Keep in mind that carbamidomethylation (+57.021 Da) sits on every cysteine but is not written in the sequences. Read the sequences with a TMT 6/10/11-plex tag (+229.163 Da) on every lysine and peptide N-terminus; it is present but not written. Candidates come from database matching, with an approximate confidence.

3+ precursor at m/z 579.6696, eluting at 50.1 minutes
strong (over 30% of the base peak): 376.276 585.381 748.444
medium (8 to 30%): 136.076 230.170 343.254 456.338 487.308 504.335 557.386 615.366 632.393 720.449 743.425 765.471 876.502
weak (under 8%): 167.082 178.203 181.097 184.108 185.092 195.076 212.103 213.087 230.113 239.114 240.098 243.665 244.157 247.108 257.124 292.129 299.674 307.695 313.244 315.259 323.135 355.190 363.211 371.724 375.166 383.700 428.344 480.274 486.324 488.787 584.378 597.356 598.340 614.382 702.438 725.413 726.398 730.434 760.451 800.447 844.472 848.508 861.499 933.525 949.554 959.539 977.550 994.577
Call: ILEYQTQQQK [0.99]
Modified residues: only the fixed ones; Matched intensity: 86%; Bonds covered: 9 of 9; Protein: Peroxisomal acyl-coenzyme A oxidase 2 (Acox2, Q9QXD1); Taxon: Mus musculus; Residues whose order the peaks leave open: none
Peak labels: 136.076 -> Y immonium; 212.103 -> internal QT-H2O; 230.113 -> internal QT; 230.170 -> cleaved tag; 244.157 -> y2-NH3(2+); 257.124 -> internal QQ; 292.129 -> internal YQ; 315.259 -> a1; 343.254 -> b1; 376.276 -> y1; 428.344 -> a2; 456.338 -> b2; 486.324 -> y2-H2O; 487.308 -> y2-NH3; 504.335 -> y2; 557.386 -> a3; 585.381 -> b3; 614.382 -> y3-H2O; 615.366 -> y3-NH3; 632.393 -> y3; 720.449 -> a4; 730.434 -> b4-H2O; 743.425 -> y4-NH3; 748.444 -> b4; 760.451 -> y4; 844.472 -> y5-NH3; 848.508 -> a5; 861.499 -> y5; 876.502 -> b5; 949.554 -> a6; 959.539 -> b6-H2O; 977.550 -> b6

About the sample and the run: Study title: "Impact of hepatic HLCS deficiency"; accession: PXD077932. Species: Mus musculus. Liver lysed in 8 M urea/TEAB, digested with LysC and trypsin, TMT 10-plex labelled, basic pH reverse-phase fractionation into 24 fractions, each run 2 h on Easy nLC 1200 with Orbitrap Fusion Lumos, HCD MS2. Sample details: run type: fraction series; material: liver; genotype: Hlcs floxed; time: 24 h fasted; tmt mix: eGFP-injected control and iCre-injected Hlcs liver knockout; fraction: 6. Enzymatic digestion was performed using trypsin. Instrument: Orbitrap Fusion Lumos, HCD.